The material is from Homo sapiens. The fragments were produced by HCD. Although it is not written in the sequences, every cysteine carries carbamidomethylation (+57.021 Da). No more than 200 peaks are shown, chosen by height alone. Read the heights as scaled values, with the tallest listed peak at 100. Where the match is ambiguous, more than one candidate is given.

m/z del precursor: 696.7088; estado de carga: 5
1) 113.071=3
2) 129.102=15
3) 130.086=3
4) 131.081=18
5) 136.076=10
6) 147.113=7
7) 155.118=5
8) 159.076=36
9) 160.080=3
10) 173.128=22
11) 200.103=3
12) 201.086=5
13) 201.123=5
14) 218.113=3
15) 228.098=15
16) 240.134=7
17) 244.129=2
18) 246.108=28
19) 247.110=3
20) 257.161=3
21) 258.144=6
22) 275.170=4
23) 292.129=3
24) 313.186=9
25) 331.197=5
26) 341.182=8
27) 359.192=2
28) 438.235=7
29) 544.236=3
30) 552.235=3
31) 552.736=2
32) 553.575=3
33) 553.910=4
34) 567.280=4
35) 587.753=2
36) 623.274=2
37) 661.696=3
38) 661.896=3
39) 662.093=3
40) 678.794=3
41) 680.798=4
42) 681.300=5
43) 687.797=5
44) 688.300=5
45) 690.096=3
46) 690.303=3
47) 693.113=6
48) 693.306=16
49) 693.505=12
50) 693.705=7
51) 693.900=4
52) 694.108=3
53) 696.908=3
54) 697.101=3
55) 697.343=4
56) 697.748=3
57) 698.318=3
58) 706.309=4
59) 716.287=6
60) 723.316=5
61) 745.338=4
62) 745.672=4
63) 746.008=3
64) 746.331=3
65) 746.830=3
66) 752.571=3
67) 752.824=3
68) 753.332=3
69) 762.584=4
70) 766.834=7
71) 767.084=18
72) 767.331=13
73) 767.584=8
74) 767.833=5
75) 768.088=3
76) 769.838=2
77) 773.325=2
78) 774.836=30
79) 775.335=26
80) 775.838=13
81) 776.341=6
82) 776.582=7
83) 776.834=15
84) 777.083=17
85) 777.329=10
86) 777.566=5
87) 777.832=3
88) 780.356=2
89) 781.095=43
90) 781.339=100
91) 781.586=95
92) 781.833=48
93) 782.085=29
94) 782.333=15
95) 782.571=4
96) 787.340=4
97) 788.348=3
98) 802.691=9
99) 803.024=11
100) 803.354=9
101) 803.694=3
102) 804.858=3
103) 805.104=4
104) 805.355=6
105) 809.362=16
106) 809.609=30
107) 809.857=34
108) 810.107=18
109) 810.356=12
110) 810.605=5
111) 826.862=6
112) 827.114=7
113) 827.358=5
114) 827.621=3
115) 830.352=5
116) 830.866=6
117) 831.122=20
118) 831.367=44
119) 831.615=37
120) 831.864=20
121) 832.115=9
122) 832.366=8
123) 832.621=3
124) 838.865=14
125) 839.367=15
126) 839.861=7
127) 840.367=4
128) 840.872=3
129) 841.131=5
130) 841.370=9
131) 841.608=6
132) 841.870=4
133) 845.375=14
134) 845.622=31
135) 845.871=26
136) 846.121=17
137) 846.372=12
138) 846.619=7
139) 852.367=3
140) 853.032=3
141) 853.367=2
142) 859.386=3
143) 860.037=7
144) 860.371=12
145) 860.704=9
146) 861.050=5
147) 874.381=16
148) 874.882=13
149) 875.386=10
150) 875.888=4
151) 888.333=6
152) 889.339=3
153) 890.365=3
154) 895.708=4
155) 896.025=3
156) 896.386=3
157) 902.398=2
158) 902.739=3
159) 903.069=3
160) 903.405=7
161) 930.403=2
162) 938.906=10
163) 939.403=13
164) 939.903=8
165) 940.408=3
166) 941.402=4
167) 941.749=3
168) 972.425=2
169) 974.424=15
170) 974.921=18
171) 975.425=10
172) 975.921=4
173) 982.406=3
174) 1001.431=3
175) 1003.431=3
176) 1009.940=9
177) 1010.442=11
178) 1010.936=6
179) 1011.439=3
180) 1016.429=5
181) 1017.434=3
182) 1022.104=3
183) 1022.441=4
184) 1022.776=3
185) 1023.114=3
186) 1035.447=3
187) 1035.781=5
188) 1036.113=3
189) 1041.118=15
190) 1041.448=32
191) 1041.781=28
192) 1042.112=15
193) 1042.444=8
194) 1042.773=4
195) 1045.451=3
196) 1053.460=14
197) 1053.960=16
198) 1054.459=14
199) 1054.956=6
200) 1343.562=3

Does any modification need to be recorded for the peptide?
No modification to report.

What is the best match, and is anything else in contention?
* TGSLGGGEDKGDGDKSAAEAQGMSREEYEEYQK 0.99

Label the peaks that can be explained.
129.102 is y1-H2O+ | 130.086 is y1-NH3+ | 131.081 is a2+ | 136.076 is imm Y | 147.113 is y1+ | 159.076 is b2+ | 160.080 is b2+ iso1 | 218.113 is a3+ | 228.098 is b3-H2O+ | 246.108 is b3+ | 247.110 is b3+ iso1 | 257.161 is y2-H2O+ | 258.144 is y2-NH3+ | 275.170 is y2+ | 331.197 is a4+ | 341.182 is b4-H2O+ | 359.192 is b4+ | 438.235 is y3+ | 567.280 is y4+ | 678.794 is b15-H2O++ | 680.798 is y10++ | 681.300 is y10++ iso1 | 693.113 is parent-H2O^5 | 693.306 is parent-NH3^5 | 693.505 is parent-NH3^5 iso1 | 693.705 is parent-NH3^5 iso2 | 693.900 is parent-NH3^5 iso3 | 745.338 is y19+++ | 745.672 is y19+++ iso1 | 746.008 is y19+++ iso2 | 746.331 is y11++ | 746.830 is y11++ iso1 | 766.834 is b17++ | 767.331 is b17++ iso1 | 767.833 is b17++ iso2 | 774.836 is y12++ | 775.335 is y12++ iso1 | 775.838 is y12++ iso2 | 776.341 is y12++ iso3 | 802.691 is y21+++ | 803.024 is y21+++ iso1 | 803.354 is y21+++ iso2 | 803.694 is y21+++ iso3 | 830.352 is y13-NH3++ | 831.367 is b26+++ | 838.865 is y13++ | 839.367 is y13++ iso1 | 839.861 is y13++ iso2 | 840.367 is y13++ iso3 | 841.370 is y6-H2O+ | 859.386 is y6+ | 860.037 is y23+++ | 860.371 is y23+++ iso1 | 860.704 is y23+++ iso2 | 874.381 is y14++ | 874.882 is y14++ iso1 | 875.386 is y14++ iso2 | 875.888 is y14++ iso3 | 902.398 is b20++ | 930.403 is y15-NH3++ | 938.906 is y15++ | 939.403 is y15++ iso1 | 939.903 is y15++ iso2 | 940.408 is y15++ iso3 | 974.424 is y16++ | 974.921 is y16++ iso1 | 975.425 is y16++ iso2 | 975.921 is y16++ iso3 | 1001.431 is y17-NH3++ | 1009.940 is y17++ | 1010.442 is y17++ iso1 | 1010.936 is y17++ iso2 | 1011.439 is y17++ iso3 | 1022.104 is y28+++ | 1022.441 is y28+++ iso1 | 1022.776 is y28+++ iso2 | 1023.114 is y28+++ iso3 | 1041.118 is y29+++ | 1041.448 is y29+++ iso1 | 1041.781 is y29+++ iso2 | 1042.112 is y29+++ iso3 | 1053.460 is y18++ | 1053.960 is y18++ iso1 | 1054.459 is y18++ iso2 | 1054.956 is y18++ iso3 | 1343.562 is y10-NH3+

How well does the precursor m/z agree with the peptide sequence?
Error +0.3 ppm vs. calculated m/z 696.7086.

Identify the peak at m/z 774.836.
m/z 774.836: y12++, the last 12 residues (GMSREEYEEYQK), charge 2+.